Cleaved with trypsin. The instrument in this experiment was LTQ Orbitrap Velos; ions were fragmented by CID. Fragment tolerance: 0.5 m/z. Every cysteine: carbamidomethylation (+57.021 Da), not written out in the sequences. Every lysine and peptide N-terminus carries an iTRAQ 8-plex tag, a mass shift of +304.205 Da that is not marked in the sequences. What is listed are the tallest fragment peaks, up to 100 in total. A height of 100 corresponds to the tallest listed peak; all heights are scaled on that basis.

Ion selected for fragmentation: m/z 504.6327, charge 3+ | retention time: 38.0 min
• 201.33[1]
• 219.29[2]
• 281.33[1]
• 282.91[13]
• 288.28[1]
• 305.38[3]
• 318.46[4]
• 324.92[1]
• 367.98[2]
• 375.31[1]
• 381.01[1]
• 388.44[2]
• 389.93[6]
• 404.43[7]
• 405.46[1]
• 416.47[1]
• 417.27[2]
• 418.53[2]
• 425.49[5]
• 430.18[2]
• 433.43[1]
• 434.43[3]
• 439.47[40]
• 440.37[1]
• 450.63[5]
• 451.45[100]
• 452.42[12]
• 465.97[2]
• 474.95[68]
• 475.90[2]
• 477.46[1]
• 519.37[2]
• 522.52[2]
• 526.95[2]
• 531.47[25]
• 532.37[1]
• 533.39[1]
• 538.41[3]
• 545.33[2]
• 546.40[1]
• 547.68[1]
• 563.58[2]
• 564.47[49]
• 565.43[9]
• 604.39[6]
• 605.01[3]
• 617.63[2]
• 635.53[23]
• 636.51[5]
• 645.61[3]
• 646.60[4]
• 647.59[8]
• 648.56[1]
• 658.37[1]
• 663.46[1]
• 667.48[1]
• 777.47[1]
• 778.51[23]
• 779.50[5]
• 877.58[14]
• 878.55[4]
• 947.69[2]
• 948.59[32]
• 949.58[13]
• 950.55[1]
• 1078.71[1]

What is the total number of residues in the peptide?
It contains 9 residues.

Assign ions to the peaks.
451.45: y1, 564.47: y2, 282.91: y2++, 635.53: y3, 318.46: y3++, 425.49: y5++, 404.43: b1, 778.51: b5, 389.93: b5++, 877.58: b6, 439.47: b6++, 948.59: b7, 474.95: b7++, 531.47: b8++, 434.43: y1-NH3, 617.63: y3-H2O, 465.97: b7-H2O++, 405.46: b1 M+1, 452.42: y1 M+1, 565.43: y2 M+1, 636.51: y3 M+1, 779.50: b5 M+1, 878.55: b6 M+1, 949.58: b7 M+1

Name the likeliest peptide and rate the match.
VDGSDVALK
Match confidence: almost certain, 99%

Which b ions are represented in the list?
b1, b5, b6, b7 and b8.